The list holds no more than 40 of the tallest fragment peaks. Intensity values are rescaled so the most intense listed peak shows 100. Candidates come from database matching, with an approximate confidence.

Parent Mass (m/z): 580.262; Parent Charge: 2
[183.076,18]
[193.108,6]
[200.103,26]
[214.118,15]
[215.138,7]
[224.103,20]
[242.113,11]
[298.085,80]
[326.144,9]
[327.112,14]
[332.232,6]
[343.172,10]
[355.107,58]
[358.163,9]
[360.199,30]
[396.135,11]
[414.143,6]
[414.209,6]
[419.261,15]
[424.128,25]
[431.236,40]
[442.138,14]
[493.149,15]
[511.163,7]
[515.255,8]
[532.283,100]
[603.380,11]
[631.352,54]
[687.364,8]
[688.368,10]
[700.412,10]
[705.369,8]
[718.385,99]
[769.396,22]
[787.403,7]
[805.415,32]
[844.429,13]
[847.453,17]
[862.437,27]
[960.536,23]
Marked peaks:
224.103 PGS-H2O internal
242.113 PGS internal
298.085 b3
327.112 a4
343.172 y3-NH3
355.107 b4
360.199 y3
414.143 a5
414.209 y4-NH3
424.128 b5-H2O
431.236 y4
442.138 b5
511.163 b6-H2O
515.255 y5-NH3
532.283 y5
631.352 y6
718.385 y7
787.403 y8-H2O
805.415 y8
844.429 y9-H2O
862.437 y9
Call: C[Pyro-carbamidomethyl]GPGSSVTAGQR
Chance of being right: 70%

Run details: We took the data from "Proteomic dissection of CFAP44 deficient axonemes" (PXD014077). Sample species: Leishmania mexicana MHOM/GT/2001/U1103. Recorded for this sample: strain: MHOM/GT/2001/U1103 Cas9 T7; material: flagellar skeletons (axonemes) of promastigotes; genotype: parental (Cas9 T7); extract: detergent- and salt-insoluble flagellar skeleton fraction. Enzyme: trypsin. Which instrument and fragmentation? Q Exactive and HCD.